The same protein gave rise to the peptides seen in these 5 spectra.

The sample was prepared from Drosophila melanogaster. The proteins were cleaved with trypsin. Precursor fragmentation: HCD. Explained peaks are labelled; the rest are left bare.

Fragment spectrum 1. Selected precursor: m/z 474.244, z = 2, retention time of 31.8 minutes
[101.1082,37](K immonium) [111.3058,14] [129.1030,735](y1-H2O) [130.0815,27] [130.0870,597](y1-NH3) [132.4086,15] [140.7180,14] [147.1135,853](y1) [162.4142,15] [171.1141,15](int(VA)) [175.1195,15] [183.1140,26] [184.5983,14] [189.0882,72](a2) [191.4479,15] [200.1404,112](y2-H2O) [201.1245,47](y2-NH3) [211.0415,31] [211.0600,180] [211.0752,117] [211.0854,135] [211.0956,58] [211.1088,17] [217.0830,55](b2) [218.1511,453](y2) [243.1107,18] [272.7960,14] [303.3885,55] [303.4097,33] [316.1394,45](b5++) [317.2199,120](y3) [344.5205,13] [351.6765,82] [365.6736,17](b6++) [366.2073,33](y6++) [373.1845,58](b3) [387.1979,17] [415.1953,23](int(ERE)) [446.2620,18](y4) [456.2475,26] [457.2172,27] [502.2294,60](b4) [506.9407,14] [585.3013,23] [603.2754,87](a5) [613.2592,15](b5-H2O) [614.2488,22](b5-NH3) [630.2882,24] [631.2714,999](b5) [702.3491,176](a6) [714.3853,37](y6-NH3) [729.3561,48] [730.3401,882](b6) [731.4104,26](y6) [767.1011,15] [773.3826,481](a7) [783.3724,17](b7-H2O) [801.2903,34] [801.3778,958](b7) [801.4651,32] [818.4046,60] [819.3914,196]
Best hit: SEREEVAK [99%]

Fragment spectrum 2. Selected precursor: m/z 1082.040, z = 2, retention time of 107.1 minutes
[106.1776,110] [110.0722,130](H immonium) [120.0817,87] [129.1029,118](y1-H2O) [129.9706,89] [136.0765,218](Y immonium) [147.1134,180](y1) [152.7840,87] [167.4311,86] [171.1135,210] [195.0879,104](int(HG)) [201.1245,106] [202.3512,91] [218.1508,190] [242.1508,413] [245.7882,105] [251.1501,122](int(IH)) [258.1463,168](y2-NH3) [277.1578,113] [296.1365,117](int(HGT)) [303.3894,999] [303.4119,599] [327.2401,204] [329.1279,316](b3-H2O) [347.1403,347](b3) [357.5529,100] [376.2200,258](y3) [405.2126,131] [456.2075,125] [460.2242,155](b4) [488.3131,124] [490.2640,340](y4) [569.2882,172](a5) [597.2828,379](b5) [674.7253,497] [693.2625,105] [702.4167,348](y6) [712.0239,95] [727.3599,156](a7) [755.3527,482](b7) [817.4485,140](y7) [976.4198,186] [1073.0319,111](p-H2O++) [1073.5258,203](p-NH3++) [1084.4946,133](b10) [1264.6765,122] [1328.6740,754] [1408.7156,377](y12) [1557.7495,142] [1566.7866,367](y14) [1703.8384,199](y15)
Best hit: C[Carbamidomethyl]SVIHGTPTMYVDLVNTQK [99%]

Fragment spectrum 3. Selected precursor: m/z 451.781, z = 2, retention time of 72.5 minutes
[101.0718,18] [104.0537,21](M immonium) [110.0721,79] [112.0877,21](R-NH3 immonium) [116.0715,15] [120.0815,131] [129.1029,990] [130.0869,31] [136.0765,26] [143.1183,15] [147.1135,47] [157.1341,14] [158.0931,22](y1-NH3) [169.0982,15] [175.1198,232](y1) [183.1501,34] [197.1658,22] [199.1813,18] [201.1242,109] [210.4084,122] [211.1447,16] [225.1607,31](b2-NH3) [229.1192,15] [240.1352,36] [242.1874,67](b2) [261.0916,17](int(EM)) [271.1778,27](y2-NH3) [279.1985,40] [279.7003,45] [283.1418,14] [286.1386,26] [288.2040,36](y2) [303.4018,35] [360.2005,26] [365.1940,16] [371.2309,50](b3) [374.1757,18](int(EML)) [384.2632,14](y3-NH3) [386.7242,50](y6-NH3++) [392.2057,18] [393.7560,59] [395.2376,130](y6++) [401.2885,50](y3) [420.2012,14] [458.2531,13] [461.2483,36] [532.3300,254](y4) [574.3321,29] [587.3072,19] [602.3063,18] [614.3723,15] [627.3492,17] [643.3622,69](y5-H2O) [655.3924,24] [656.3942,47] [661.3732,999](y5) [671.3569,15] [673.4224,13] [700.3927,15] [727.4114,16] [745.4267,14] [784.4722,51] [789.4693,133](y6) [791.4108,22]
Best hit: LKEMLIR [99%]

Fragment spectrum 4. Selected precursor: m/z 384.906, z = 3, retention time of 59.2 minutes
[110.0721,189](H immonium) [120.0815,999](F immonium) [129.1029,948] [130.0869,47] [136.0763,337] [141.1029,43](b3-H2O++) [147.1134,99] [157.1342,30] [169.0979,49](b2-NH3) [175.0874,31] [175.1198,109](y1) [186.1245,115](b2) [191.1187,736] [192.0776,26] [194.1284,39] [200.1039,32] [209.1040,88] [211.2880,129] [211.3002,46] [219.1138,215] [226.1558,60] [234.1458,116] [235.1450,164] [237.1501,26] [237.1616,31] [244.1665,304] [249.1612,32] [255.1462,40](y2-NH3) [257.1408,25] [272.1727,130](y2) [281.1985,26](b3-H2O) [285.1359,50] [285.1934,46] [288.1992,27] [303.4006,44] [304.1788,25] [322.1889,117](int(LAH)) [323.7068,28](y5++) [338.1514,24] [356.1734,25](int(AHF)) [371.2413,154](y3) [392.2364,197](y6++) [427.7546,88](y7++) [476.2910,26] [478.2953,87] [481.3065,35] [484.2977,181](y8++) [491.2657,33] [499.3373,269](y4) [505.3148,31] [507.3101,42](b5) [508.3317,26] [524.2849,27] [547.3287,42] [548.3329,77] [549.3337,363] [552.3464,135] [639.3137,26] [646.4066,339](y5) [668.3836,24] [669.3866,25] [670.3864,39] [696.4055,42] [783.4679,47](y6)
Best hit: GKLAHFKVPR [99%]

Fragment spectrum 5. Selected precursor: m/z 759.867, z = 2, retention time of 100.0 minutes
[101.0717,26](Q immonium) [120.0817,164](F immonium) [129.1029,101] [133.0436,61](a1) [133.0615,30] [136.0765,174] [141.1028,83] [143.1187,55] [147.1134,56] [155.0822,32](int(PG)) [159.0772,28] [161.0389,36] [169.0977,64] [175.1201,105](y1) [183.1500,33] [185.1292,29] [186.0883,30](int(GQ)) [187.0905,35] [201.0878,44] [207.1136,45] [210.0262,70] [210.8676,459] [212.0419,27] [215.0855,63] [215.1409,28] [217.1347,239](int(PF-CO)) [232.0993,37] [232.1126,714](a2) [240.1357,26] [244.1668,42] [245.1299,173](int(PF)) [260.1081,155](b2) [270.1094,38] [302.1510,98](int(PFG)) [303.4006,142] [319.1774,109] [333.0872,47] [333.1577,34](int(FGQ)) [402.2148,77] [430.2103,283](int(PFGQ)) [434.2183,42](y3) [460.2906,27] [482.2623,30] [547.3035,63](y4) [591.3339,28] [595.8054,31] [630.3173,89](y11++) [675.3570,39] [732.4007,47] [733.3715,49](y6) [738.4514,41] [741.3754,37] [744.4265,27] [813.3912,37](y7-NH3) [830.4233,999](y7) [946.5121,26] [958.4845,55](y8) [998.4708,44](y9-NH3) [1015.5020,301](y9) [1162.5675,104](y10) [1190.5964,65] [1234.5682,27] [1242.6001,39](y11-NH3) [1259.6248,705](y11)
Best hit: C[Carbamidomethyl]VPFGQPGELC[Carbamidomethyl]VR [99%]

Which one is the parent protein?
Medium-chain acyl-CoA ligase ACSF2, mitochondrial (Acsf2, Q9VMR6).

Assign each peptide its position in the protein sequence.
SEREEVAK (215-222), CSVIHGTPTMYVDLVNTQK (320-338), CVPFGQPGELCVR (421-433), LKEMLIR (478-484), GKLAHFKVPR (547-556).

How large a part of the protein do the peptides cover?
The peptides include 57 of the 593 residues of the protein (10%).